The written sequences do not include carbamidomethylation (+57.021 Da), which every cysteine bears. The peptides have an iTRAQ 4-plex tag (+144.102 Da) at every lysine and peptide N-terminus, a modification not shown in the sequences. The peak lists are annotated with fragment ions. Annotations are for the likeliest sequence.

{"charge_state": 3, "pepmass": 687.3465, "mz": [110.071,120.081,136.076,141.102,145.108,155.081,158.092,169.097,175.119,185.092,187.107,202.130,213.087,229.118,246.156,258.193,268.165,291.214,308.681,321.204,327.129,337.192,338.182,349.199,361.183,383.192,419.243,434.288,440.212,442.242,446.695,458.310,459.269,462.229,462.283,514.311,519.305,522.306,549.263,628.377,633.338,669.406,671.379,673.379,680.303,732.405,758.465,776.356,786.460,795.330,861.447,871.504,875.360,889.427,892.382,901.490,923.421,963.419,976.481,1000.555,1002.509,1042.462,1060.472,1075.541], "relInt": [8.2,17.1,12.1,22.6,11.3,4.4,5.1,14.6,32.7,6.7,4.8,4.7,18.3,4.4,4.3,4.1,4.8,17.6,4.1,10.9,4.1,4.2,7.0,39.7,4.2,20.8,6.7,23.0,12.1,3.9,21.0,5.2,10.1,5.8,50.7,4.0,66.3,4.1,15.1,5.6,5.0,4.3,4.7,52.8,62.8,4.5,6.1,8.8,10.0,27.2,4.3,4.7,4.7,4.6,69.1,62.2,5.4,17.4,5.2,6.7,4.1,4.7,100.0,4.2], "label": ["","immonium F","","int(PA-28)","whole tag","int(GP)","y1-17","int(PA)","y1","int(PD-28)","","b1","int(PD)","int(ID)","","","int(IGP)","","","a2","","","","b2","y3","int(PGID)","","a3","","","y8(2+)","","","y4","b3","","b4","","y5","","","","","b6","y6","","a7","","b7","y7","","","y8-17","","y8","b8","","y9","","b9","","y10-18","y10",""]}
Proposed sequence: GFIGPGIDVPAPDMSTGER
Reliability: 0.99
Modifications: only the fixed ones
Theoretical neutral mass: 2059.0166 Da
Precursor error: +0.5 ppm
Share of listed intensity explained: 82%
Bonds covered: 16 of 18
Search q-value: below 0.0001
Protein match: Glutamate dehydrogenase 1, mitochondrial (Glud1, P26443)
Measured neutral mass: 2059.018 Da
Residues the ladder does not order: P5-G6, G17-E18

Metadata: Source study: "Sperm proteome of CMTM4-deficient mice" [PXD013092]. The biological material was derived from Mus musculus. Conditions of this sample: material: sperm; itraq mix: Cmtm4 knockout and wild type. Enzyme: trypsin. Spectrometer: Q Exactive.